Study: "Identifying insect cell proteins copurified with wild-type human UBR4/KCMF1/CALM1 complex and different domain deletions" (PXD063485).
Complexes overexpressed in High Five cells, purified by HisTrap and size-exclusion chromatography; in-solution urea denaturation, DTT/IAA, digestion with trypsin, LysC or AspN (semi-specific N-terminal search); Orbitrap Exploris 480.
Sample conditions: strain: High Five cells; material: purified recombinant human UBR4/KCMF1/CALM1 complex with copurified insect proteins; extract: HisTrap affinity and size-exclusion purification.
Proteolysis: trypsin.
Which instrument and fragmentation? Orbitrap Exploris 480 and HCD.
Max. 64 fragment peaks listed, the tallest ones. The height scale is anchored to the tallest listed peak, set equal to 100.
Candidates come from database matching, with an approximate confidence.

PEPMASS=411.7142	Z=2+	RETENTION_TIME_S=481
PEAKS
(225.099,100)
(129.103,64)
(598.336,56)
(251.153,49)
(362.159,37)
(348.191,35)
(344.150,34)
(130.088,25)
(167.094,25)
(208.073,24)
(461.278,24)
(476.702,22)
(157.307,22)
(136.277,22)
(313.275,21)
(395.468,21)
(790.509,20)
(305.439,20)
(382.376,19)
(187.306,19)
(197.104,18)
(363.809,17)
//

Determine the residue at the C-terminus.
Lysine [K].

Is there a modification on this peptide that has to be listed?
No, there is none to report.

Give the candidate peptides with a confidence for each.
SHHLSNK
Estimated confidence: good

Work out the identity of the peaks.
129.103 -> y_1-H2O | 130.088 -> y_1-NH3 | 197.104 -> a_2 | 225.099 -> b_2 | 251.153 -> int(HL) | 344.150 -> b_3-H2O | 348.191 -> y_3 | 362.159 -> b_3 | 461.278 -> y_4 | 598.336 -> y_5